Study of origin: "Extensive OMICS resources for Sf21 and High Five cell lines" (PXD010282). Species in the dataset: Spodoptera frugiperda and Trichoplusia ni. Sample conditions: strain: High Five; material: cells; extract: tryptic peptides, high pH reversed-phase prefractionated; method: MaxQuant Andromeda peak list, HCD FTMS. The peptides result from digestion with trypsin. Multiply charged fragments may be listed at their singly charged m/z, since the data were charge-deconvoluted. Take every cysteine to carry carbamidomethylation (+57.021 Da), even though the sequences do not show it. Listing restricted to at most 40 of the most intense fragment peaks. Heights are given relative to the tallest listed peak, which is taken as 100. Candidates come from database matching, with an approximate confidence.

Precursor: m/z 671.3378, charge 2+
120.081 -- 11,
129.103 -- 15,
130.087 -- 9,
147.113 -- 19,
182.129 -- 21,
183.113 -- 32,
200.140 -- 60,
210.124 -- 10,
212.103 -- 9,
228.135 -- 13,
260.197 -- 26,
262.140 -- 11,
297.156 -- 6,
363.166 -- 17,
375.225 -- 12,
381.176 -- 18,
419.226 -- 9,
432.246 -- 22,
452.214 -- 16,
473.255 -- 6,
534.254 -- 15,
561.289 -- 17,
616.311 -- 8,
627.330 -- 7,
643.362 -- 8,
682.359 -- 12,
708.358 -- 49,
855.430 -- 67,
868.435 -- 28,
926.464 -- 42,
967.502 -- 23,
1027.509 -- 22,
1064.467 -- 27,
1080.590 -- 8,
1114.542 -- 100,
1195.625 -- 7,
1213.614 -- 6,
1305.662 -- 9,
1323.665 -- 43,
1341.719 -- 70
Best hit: QVSTAFFEGDLK
Probability correct: 99%
Other contenders: none
Mods: none | Molecular formula: C61H92N14O20 | Monoisotopic mass: 1340.6612 Da | Share of listed intensity explained: 59% | Protein's organism: Trichoplusia ni | Observed mass: 1340.661 Da | Residues whose order the peaks leave open: none
Peak identities: [(120.081, "imm. F"), (129.103, "y1-H2O+"), (130.087, "y1-NH3+"), (147.113, "y1+"), (200.140, "a2+"), (210.124, "b2-H2O+"), (228.135, "b2+"), (260.197, "y2+"), (297.156, "b3-H2O+"), (375.225, "y3+"), (432.246, "y4+"), (561.289, "y5+"), (616.311, "b6-H2O+"), (708.358, "y6+"), (855.430, "y7+"), (926.464, "y8+"), (1027.509, "y9+"), (1064.467, "b10-H2O+"), (1114.542, "y10+"), (1213.614, "y11+")]